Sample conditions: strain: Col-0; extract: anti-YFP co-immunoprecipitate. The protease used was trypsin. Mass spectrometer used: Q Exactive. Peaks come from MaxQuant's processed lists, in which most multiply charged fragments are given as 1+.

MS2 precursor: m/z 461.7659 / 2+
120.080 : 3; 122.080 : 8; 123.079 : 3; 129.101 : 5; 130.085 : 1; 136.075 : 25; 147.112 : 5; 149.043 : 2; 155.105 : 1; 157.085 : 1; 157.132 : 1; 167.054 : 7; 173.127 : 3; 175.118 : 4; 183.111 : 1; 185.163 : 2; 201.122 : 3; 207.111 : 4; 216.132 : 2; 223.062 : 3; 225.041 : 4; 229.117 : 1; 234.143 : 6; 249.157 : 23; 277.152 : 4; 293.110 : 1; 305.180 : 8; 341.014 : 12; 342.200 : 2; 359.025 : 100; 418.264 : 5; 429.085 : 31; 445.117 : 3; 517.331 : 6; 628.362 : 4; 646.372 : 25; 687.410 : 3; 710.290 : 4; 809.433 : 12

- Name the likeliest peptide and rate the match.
  LYEVLASK
Confidence: 0.99

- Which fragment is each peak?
  y1 = 147.112, y2 = 234.143, y3 = 305.180, y4 = 418.264, y5 = 517.331, y6 = 646.372, y7 = 809.433, b2 = 277.152, y1-H2O = 129.101, y1-NH3 = 130.085, y2-H2O = 216.132, y4-NH3++ = 201.122, y6-H2O = 628.362, a2 = 249.157, internal EVL = 342.200, Imm-Y = 136.075

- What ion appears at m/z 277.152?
  That peak, m/z 277.152, is b2: the first 2 residues (LY), charge 1+.

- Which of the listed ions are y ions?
  y1, y2, y3, y4, y5, y6 and y7.

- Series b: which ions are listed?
  b2.